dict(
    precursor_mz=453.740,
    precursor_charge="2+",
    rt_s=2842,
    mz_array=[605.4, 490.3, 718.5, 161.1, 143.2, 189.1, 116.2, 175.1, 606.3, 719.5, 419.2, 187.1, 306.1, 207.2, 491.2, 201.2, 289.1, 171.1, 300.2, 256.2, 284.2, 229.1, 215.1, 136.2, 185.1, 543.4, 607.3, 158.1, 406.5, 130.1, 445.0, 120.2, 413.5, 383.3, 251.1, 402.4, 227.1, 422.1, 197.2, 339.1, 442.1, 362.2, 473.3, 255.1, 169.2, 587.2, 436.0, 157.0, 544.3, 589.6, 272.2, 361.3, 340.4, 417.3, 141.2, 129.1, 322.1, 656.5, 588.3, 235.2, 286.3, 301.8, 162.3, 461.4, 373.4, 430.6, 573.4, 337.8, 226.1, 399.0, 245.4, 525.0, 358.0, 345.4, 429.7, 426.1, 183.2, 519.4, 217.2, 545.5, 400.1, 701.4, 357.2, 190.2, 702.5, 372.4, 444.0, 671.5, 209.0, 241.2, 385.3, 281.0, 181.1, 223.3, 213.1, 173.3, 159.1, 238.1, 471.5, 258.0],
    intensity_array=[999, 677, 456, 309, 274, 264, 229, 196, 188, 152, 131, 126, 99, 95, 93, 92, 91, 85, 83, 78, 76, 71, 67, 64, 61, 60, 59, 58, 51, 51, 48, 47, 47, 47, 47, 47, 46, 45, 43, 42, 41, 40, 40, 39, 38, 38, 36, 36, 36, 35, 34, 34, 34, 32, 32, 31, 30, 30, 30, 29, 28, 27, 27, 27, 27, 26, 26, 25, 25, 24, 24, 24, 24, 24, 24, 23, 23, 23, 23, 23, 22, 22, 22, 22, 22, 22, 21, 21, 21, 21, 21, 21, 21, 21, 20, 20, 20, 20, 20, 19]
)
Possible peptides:
1) STIDALMR, firm
Modified residues: none
Monoisotopic mass: 905.4641 Da
Share of listed intensity explained: 52%
Residues whose order the peaks leave open: S1-T2
Ion assignments:
158.1  y1-NH3
161.1  a2
171.1  b2-H2O
175.1  y1
189.1  b2
284.2  b3-H2O
289.1  y2-NH3
306.1  y2
419.2  y3
490.3  y4
491.2  y4 iso1
605.4  y5
606.3  y5 iso1
718.5  y6
719.5  y6 iso1

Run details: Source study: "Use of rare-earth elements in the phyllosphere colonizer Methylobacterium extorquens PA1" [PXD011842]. The specimen is from Methylorubrum extorquens PA1. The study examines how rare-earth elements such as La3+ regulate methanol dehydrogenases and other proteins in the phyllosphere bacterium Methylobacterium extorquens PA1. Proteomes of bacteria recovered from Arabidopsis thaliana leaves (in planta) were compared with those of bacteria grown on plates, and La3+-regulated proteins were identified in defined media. The protein sample was treated with trypsin for digestion. Fragmentation was carried out by HCD, with Orbitrap Fusion as the instrument. Expect fragment mass errors of up to 0.5 m/z.